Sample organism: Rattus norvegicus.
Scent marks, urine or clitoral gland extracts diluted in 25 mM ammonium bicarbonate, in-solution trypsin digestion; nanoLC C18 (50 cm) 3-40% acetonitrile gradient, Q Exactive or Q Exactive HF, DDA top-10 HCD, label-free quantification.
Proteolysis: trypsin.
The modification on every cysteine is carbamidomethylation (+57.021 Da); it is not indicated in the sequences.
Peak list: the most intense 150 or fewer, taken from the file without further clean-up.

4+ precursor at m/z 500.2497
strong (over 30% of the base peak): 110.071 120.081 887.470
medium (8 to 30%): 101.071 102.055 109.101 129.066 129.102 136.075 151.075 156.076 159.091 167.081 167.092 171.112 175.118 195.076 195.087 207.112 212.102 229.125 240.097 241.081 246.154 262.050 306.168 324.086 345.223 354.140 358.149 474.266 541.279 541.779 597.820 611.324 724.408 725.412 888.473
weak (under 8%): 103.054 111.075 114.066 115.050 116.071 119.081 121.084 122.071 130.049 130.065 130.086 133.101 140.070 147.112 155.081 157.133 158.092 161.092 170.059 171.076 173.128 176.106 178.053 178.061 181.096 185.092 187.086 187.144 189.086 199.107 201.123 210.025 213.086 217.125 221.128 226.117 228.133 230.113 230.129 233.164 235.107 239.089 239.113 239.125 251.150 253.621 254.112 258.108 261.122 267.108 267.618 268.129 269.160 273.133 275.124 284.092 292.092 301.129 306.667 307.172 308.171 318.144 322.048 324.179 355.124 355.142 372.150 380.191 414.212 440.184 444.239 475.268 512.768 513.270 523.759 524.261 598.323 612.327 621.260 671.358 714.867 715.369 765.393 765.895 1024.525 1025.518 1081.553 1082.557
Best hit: QENPTSFLGHYLHEVAR (prob. 0.99)
Matched intensity: 68%
Cleavages seen: 15 of 16
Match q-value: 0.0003
Neutral mass: 1996.970 Da
Specificity: one end was not made by the enzyme
Residues whose order the peaks leave open: Q1-E2
Peak labels:
175.118 → y1+
246.154 → y2+
345.223 → y3+
474.266 → y4+
611.324 → y5+
306.168 → y5++
724.408 → y6+
887.470 → y7+
444.239 → y7++
1024.525 → y8+
512.768 → y8++
1081.553 → y9+
541.279 → y9++
597.820 → y10++
671.358 → y11++
714.867 → y12++
765.393 → y13++
258.108 → b2+
372.150 → b3+
158.092 → y1-NH3+
240.097 → b2-H2O+
241.081 → b2-NH3+
354.140 → b3-H2O+
355.124 → b3-NH3+
101.071 → a1+
230.113 → a2+
161.092 → int TS-CO
167.092 → int GH-CO
171.076 → int TS-H2O
171.112 → int LG
181.096 → int PT-H2O
189.086 → int TS
195.087 → int GH
199.107 → int PT
207.112 → int SF-CO
212.102 → int NP
235.107 → int SF
239.113 → int HE-CO
251.150 → int LH
267.108 → int HE
273.133 → int HY-CO
301.129 → int HY
308.171 → int LGH
358.149 → int GHY
380.191 → int LHE
414.212 → int HYL
102.055 → Imm-E
110.071 → Imm-H
120.081 → Imm-F
136.075 → Imm-Y
111.075 → Imm-H isotope
121.084 → Imm-F isotope
306.667 → y5++ isotope
355.142 → b3-H2O+ isotope
475.268 → y4+ isotope
513.270 → y8++ isotope
541.779 → y9++ isotope
598.323 → y10++ isotope
612.327 → y5+ isotope
715.369 → y12++ isotope
725.412 → y6+ isotope
765.895 → y13++ isotope
888.473 → y7+ isotope
1082.557 → y9+ isotope